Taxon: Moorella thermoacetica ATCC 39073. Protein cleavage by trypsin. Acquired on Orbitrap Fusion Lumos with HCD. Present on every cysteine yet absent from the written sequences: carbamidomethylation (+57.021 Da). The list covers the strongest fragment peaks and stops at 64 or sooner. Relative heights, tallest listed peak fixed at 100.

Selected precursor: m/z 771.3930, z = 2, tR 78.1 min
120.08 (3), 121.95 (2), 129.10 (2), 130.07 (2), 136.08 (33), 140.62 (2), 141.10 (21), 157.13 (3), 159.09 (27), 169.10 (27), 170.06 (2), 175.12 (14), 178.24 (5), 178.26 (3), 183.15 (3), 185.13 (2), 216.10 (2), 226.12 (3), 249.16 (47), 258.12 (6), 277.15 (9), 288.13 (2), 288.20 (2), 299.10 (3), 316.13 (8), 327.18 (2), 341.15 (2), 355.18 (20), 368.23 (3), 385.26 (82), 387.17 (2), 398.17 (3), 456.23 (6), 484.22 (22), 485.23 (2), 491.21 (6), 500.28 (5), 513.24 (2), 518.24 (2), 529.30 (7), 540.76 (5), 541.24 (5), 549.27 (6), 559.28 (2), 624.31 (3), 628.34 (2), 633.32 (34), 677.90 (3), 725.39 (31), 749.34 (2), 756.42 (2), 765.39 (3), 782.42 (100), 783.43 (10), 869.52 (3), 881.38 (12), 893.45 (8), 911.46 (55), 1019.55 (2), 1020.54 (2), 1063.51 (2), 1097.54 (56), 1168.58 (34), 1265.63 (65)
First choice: YIPAWEGPQDPLR [almost certain]
Modifications: none | Chemical formula: C72H104N18O20 | Theoretical neutral mass: 1540.7674 Da | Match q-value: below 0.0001 | Precursor neutral mass: 1540.771 Da | Residues the ladder does not order: Y1-I2
Peak assignments: 136.08 imm(Y), 141.10 int. PA-CO, 159.09 imm(W), 169.10 int. PA, 175.12 y(1), 226.12 int. PQ, 249.16 a(2), 258.12 int. AW, 277.15 b(2), 288.20 y(2), 316.13 int. WE, 341.15 int. PQD, 355.18 int. PAW, 368.23 y(3)-NH3, 385.26 y(3), 387.17 int. AWE, 398.17 int. GPQD, 484.22 int. PAWE, 500.28 y(4), 540.76 y(9)-NH3^2, 541.24 int. PAWEG, 549.27 y(9)^2, 624.31 y(11)-H2O^2, 628.34 y(5), 633.32 y(11)^2, 725.39 y(6), 765.39 y(7)-NH3, 782.42 y(7), 893.45 y(8)-H2O, 911.46 y(8), 1097.54 y(9), 1168.58 y(10), 1265.63 y(11)